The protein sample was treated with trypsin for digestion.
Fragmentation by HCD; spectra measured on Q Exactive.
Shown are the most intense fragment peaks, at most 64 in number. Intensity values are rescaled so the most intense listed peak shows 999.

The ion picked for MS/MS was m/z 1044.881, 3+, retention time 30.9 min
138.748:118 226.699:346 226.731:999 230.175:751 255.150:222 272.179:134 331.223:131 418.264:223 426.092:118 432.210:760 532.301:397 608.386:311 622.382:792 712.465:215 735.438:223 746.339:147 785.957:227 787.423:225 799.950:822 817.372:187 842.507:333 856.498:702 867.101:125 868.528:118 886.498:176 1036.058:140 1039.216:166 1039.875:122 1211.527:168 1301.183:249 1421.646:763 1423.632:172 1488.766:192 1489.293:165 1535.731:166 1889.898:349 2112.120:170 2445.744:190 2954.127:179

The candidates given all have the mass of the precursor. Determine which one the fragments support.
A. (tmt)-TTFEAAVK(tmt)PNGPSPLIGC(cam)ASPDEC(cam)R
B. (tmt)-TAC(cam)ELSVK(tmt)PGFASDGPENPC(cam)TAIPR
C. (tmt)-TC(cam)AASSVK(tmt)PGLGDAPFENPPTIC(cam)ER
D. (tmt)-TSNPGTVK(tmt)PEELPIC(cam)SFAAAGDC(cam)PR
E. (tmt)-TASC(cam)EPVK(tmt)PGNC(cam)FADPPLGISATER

Candidate D: (tmt)-TSNPGTVK(tmt)PEELPIC(cam)SFAAAGDC(cam)PR.

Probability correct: 99%
Peaks accounted for: 230.175 is tag ion, 255.150 is y(2)-17, 272.179 is y(2), 331.223 is b(1), 418.264 is b(2), 432.210 is y(3), 532.301 is b(3), 622.382 is b(8)^2, 712.465 is int PGTVK(tmt), 735.438 is b(10)^2, 746.339 is y(7), 787.423 is b(6), 799.950 is b(11)^2, 817.372 is y(8), 856.498 is b(12)^2, 886.498 is b(7), 1039.216 is parent-17^3, 1211.527 is y(11), 1301.183 is y(22)^2, 1421.646 is y(13), 1889.898 is y(17)